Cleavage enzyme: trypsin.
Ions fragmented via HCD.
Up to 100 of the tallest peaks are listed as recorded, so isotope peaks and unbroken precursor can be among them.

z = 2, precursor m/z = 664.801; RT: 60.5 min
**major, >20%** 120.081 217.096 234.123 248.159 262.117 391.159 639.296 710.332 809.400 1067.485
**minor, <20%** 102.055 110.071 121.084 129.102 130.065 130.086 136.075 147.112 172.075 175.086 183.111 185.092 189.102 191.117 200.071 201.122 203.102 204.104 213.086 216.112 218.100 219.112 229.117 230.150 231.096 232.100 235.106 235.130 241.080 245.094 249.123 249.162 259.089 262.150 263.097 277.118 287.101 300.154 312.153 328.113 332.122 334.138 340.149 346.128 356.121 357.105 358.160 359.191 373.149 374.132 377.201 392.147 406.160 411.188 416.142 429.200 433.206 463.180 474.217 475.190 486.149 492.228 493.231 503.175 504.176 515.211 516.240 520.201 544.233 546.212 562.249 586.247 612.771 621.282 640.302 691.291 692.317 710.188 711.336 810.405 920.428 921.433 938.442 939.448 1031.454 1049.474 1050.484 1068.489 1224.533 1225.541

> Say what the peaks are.
102.055 (imm E) | 120.081 (imm F) | 121.084 (imm F 13C) | 129.102 (y1-H2O) | 130.086 (y1-NH3) | 147.112 (y1) | 191.117 (internal-AF-CO) | 201.122 (internal-Q[Deamidated]V-CO) | 203.102 (internal-ET-CO) | 204.104 (internal-ET-CO 13C) | 213.086 (internal-ET-H2O) | 219.112 (internal-AF) | 229.117 (internal-Q[Deamidated]V) | 230.150 (y2-H2O) | 231.096 (internal-ET) | 232.100 (internal-ET 13C) | 234.123 (a2) | 241.080 (internal-EQ[Deamidated]-H2O) | 245.094 (b2-NH3) | 248.159 (y2) | 249.123 (internal-FE-CO) | 249.162 (y2 13C) | 259.089 (internal-EQ[Deamidated]) | 262.117 (b2) | 277.118 (internal-FE) | 300.154 (internal-Q[Deamidated]VA) | 334.138 (internal-AFD) | 340.149 (internal-EQ[Deamidated]V-H2O) | 358.160 (internal-EQ[Deamidated]V) | 359.191 (y3-H2O) | 373.149 (b3-H2O) | 374.132 (b3-NH3) | 377.201 (y3) | 391.159 (b3) | 406.160 (internal-FEQ[Deamidated]) | 433.206 (internal-VAFD) | 463.180 (internal-AFDE) | 474.217 (y4-H2O) | 492.228 (y4) | 493.231 (y4 13C) | 503.175 (b4-NH3) | 504.176 (b4-NH3 13C) | 520.201 (b4) | 621.282 (y5-H2O) | 639.296 (y5) | 640.302 (y5 13C) | 692.317 (y6-H2O) | 710.332 (y6) | 711.336 (y6 13C) | 809.400 (y7) | 810.405 (y7 13C) | 920.428 (y8-H2O) | 921.433 (y8-H2O 13C) | 938.442 (y8) | 939.448 (y8 13C) | 1049.474 (y9-H2O) | 1050.484 (y9-H2O 13C) | 1067.485 (y9) | 1068.489 (y9 13C)

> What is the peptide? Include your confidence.
NFEQ[Deamidated]VAFDETK (confidence 0.99)